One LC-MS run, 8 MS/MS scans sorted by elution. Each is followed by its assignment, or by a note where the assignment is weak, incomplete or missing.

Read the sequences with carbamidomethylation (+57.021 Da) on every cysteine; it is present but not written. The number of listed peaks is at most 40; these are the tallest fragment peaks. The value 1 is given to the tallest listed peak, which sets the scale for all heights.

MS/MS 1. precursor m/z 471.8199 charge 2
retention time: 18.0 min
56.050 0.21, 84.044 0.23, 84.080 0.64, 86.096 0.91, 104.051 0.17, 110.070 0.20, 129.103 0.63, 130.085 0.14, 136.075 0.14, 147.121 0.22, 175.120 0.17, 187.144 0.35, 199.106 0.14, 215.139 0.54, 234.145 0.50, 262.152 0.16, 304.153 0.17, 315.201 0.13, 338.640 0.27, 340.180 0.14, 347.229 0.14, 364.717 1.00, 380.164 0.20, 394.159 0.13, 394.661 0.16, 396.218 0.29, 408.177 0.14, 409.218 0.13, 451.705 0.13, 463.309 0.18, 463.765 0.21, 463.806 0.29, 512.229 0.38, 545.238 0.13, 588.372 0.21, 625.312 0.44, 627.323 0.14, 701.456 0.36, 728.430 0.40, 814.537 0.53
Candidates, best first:
  KLLQILSK (prob. 90%)
Measured neutral mass: 941.625 Da
Peak identities: 234.145 (y2); 347.229 (y3); 588.372 (y5); 701.456 (y6); 814.537 (y7); 129.103 (y1-H2O); 130.085 (y1-NH3); 463.309 (precursor-NH3++); 84.044 (imm Q-NH3); 84.080 (imm K-NH3); 86.096 (imm L/I)

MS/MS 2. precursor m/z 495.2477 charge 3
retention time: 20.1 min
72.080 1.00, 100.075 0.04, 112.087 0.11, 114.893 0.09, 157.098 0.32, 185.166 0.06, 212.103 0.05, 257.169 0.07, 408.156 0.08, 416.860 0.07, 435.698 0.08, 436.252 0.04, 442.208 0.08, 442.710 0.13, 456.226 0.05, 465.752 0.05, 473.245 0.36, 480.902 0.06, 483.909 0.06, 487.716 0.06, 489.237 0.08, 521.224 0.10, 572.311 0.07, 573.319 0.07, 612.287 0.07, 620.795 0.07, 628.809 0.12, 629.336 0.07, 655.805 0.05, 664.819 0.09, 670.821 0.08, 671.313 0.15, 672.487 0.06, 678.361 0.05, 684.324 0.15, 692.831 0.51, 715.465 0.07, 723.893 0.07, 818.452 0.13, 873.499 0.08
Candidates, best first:
  VGATGEIFVVNSPR and a potassium ion in place of a proton (+37.956 Da), position not fixed by the fragments (prob. 40%)
Measured neutral mass: 1482.721 Da
Peak identities: 473.245 (y4); 572.311 (y5); 818.452 (y7); 628.809 (y11++); 692.831 (y13++); 157.098 (b2); 456.226 (y4-NH3); 655.805 (y12-NH3++); 684.324 (y13-NH3++); 489.237 (precursor-H2O+++); 72.080 (imm V); 112.087 (imm R-NH3)

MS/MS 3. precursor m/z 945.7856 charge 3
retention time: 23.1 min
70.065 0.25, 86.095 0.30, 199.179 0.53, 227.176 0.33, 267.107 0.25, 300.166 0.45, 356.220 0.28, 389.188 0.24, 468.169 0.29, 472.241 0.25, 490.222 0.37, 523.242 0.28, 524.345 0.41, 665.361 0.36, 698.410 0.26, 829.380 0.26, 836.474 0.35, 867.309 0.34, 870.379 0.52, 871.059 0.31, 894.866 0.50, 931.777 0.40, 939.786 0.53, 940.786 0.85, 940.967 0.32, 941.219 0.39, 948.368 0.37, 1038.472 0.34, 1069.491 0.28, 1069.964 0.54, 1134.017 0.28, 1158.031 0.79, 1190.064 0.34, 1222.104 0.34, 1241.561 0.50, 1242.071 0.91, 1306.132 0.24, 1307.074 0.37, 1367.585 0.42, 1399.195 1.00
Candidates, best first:
  IIETLQHIVLNNQQDFHDDVSYR with a potassium ion in place of a proton (+37.956 Da); the site is not settled (prob. 40%)
Measured neutral mass: 2834.335 Da
Peak identities: 1038.472 (y8); 894.866 (y14++); 1069.491 (y17++); 1190.064 (y19++); 227.176 (b2); 356.220 (b3); 698.410 (b6); 199.179 (a2); 939.786 (precursor-H2O+++); 472.241 (int(ETLQ)); 86.095 (imm L/I)

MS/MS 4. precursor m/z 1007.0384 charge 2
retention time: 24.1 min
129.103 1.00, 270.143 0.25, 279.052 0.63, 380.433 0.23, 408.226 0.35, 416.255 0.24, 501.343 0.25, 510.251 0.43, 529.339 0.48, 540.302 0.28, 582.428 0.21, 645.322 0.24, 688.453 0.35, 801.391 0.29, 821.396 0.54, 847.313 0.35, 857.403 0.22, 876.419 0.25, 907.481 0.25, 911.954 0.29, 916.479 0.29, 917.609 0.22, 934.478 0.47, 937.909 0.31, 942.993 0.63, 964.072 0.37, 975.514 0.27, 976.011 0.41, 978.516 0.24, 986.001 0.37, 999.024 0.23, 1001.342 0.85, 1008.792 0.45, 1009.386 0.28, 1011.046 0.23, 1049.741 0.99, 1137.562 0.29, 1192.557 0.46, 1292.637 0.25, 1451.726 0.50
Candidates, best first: no confident match
Measured neutral mass: 2012.062 Da

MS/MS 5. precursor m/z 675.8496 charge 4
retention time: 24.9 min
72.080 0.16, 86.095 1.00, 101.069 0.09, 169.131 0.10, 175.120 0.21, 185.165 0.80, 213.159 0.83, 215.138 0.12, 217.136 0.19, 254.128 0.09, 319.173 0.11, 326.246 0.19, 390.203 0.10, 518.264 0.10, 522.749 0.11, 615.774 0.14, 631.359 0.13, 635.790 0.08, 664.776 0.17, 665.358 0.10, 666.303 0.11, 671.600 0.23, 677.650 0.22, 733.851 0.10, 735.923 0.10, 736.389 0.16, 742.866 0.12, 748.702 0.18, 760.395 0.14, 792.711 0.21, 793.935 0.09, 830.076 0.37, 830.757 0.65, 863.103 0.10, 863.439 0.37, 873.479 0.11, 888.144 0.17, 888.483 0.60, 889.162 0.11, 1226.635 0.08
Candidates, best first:
  IVLMPVHTDADIDKIQLEIQAGSR + a calcium ion in place of two protons (+37.947 Da) (site open) (prob. 90%)
Measured neutral mass: 2699.369 Da
Peak identities: 175.120 (y1); 319.173 (y3); 390.203 (y4); 518.264 (y5); 631.359 (y6); 760.395 (y7); 873.479 (y8); 735.923 (y13++); 748.702 (y20+++); 830.076 (y22+++); 863.103 (y23+++); 213.159 (b2); 326.246 (b3); 615.774 (b11++); 185.165 (a2); 671.600 (precursor-NH3++++); 72.080 (imm V); 86.095 (imm L/I); 101.069 (imm Q)

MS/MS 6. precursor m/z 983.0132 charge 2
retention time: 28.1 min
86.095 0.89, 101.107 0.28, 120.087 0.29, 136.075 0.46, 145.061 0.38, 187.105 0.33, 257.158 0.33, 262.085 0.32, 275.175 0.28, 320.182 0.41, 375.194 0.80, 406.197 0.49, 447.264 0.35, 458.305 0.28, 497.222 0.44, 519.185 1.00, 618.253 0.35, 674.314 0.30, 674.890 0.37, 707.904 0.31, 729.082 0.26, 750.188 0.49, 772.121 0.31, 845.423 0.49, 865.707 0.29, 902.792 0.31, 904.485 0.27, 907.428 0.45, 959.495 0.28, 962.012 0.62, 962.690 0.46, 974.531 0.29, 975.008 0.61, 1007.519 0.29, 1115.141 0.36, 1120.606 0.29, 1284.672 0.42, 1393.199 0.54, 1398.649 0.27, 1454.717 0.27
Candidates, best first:
  [+43.0058]-TCDVVVKLPDMILYQK (prob. 35%)
Measured neutral mass: 1964.012 Da
Peak identities: 275.175 (y2); 1007.519 (y8); 1120.606 (y9); 145.061 (b1); 519.185 (b4); 618.253 (b5); 845.423 (b7); 257.158 (y2-H2O); 86.095 (imm L/I); 101.107 (imm K); 136.075 (imm Y)

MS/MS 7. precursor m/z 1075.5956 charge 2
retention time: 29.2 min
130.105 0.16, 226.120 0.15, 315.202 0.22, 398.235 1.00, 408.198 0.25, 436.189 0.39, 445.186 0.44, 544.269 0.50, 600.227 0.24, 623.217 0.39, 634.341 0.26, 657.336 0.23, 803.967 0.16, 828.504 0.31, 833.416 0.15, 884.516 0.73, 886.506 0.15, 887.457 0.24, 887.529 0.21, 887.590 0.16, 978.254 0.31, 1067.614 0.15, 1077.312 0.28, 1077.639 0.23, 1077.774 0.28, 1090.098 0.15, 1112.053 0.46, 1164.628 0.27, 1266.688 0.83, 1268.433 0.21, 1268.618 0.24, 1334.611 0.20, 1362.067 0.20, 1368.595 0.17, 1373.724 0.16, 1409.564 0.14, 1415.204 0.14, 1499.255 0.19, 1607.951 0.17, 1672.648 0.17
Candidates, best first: no reliable match
Measured neutral mass: 2149.177 Da

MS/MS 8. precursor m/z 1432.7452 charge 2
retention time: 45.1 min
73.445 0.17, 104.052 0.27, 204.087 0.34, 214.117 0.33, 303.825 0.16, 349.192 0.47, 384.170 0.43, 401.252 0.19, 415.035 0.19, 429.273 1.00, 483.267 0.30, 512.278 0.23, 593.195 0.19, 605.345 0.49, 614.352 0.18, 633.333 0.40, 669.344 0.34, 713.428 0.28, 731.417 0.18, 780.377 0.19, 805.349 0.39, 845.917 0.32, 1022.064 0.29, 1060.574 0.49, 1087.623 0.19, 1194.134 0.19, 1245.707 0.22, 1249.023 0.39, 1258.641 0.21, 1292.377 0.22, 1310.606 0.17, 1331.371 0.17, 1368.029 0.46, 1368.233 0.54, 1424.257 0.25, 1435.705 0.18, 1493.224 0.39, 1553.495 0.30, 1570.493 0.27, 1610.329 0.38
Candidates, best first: no reliable match
Measured neutral mass: 2863.476 Da

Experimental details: Protease used: trypsin. Precursors were fragmented using CID.